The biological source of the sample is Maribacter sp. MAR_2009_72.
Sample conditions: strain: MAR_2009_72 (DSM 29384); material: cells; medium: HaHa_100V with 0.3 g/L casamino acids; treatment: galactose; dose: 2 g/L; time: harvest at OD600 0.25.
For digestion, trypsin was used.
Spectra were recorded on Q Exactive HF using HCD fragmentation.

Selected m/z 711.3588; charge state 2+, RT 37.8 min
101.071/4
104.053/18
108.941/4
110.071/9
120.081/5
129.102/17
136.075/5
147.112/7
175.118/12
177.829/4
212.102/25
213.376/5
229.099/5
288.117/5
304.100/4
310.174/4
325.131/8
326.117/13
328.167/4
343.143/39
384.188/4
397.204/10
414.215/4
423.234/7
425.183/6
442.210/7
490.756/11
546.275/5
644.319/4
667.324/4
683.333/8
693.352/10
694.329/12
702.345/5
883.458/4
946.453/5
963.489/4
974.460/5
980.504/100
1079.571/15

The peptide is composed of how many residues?
A total of 12 residues.

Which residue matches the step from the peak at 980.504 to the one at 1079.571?
The difference is 99.067, which corresponds to valine (V), residue mass 99.068.

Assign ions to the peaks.
m/z 104.05: imm M
m/z 110.07: imm H
m/z 175.12: y1
m/z 212.10: b2
m/z 229.10: int(PM)
m/z 325.13: b3-H2O
m/z 326.12: b3-NH3
m/z 328.17: int(PMV)
m/z 343.14: b3
m/z 414.22: a4
m/z 425.18: b4-NH3
m/z 442.21: b4
m/z 490.76: y8++
m/z 546.28: y4
m/z 683.33: y5
m/z 702.35: prec-H2O++
m/z 883.46: y7
m/z 980.50: y8
m/z 1079.57: y9

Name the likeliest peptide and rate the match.
NPMVPTVHANWR
ID confidence: 99%

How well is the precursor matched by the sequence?
Error in ppm: -0.2 (calculated m/z 711.3590).